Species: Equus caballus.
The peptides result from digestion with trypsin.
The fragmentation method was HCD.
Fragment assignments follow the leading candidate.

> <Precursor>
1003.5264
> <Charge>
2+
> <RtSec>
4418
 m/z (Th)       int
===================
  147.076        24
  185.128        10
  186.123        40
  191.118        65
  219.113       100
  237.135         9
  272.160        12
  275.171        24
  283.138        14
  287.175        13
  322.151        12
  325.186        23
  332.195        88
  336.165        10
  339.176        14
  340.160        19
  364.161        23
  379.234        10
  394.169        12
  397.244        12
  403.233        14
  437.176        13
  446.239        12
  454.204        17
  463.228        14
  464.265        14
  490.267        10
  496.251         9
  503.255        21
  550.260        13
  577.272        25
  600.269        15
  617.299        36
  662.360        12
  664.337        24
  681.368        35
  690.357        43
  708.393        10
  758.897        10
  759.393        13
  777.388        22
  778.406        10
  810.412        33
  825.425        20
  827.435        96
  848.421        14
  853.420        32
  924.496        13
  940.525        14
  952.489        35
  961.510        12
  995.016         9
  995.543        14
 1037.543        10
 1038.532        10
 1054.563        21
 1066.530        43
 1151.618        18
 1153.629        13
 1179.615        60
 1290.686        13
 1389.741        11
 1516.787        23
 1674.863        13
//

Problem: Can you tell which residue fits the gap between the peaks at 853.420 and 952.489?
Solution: gap=99.069; residue=valine (V); residue mass=99.068

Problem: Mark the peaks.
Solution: 147.076 = y1, 185.128 = internal-LA, 186.123 = internal-GK, 191.118 = a2, 219.113 = b2, 237.135 = internal-HV, 272.160 = internal-LAS, 275.171 = y2, 325.186 = internal-NLP, 332.195 = b3, 364.161 = internal-PEH, 403.233 = b4, 446.239 = y4, 463.228 = internal-PEHV, 490.267 = b5, 496.251 = internal-PINGN, 503.255 = y5, 577.272 = internal-PEHVN, 600.269 = y6-NH3, 617.299 = y6, 690.357 = internal-PEHVNL, 758.897 = y14²⁺, 759.393 = y14²⁺ M+1, 810.412 = y8-NH3, 825.425 = a8, 827.435 = y8, 853.420 = b8, 924.496 = a9, 940.525 = y9, 952.489 = b9, 995.016 = prec-NH3²⁺, 1037.543 = y10-NH3, 1038.532 = a10, 1054.563 = y10, 1066.530 = b10, 1151.618 = a11, 1153.629 = y11, 1179.615 = b11, 1290.686 = y12, 1389.741 = b13, 1516.787 = y14, 1674.863 = b16

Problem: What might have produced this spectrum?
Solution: AFLASPEHVNLPINGNGKQ (high, 99%)

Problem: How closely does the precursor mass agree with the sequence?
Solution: Against the calculated m/z of 1003.5263, the error is +0.1 ppm.